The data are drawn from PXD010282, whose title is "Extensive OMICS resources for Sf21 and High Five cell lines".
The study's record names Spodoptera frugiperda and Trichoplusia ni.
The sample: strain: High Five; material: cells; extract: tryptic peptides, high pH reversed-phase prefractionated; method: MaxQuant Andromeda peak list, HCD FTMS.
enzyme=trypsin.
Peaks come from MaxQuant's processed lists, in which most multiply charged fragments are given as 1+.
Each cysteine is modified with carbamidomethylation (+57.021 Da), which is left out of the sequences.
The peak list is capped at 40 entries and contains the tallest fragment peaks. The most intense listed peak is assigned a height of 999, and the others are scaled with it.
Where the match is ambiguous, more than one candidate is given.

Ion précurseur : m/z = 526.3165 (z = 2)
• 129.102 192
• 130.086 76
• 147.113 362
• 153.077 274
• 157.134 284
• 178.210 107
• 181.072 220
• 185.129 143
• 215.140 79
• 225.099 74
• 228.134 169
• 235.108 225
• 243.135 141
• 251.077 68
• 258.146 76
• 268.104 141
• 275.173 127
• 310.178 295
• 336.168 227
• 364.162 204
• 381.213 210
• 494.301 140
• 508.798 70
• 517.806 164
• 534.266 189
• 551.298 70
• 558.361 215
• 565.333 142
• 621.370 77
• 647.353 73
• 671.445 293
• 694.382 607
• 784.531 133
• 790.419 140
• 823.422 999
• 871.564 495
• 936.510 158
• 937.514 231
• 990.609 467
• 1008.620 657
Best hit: (carb)-HSLLGLLQK (confidence 0.85)
PTMs: carbamylation on the N-terminus | Molecular formula: C47H82N14O13 | Precursor mass error: -0.1 ppm | Bonds covered: 7 of 8 | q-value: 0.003
Marked peaks: 147.113 is y_1, 275.173 is y_2, 558.361 is y_5, 671.445 is y_6, 784.531 is y_7, 871.564 is y_8, 181.072 is b_1, 268.104 is b_2, 551.298 is b_5, 129.102 is y_1-H2O, 130.086 is y_1-NH3, 258.146 is y_2-NH3, 153.077 is a_1, 517.806 is precursor-NH3(2+)